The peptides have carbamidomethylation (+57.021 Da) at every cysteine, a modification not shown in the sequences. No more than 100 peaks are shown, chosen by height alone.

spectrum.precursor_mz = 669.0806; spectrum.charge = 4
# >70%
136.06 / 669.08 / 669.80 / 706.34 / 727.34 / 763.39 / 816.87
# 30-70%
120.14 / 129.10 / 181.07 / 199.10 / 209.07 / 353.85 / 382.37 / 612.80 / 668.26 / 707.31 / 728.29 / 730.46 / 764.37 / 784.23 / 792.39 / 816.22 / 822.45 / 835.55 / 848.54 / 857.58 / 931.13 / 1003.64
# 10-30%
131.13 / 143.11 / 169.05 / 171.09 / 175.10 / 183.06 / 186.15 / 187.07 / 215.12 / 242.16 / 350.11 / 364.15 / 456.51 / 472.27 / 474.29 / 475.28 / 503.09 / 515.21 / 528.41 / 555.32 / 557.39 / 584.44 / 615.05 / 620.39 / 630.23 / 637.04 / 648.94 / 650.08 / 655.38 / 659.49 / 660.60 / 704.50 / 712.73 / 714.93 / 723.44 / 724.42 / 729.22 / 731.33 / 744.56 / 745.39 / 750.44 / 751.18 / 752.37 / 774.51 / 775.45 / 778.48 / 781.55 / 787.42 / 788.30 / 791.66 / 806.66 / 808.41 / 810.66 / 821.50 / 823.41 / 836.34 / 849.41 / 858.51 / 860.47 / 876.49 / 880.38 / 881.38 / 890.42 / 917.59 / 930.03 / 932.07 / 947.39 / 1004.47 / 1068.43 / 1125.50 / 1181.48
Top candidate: EPPTNEFYLHQFEEGKPDLNLR
Probability correct: 0.99
Modifications: none | Error: +2.3 ppm | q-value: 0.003 | Source protein: Glycosyl hydrolase family 13 catalytic domain-containing protein (A0A913XXK1) | Protein positions: 210-231 | Taxon: Exaiptasia diaphana | Precursor neutral mass: 2672.293 Da
Annotated peaks: imm(F) (120.14), imm(Y) (136.06), y1 (175.10), a2 (199.10), b2-H2O (209.07), y4 (515.21), y5 (630.23), y11²⁺ (659.49), y12²⁺ (723.44), y6 (727.34), y6 M+1 (728.29), y19³⁺ (784.23), y13²⁺ (792.39), b13²⁺ (816.87), y14²⁺ (848.54), y15²⁺ (930.03), y16²⁺ (1003.64), y17²⁺ (1068.43)

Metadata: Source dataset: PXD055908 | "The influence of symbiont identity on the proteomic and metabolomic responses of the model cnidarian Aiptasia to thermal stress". organism=Exaiptasia diaphana. Experimental condition: material: host tissue fraction (symbionts removed). enzyme=trypsin. Data were collected with HCD fragmentation on Orbitrap Fusion Lumos. Low-resolution MS/MS; allow 0.5 m/z on fragment masses.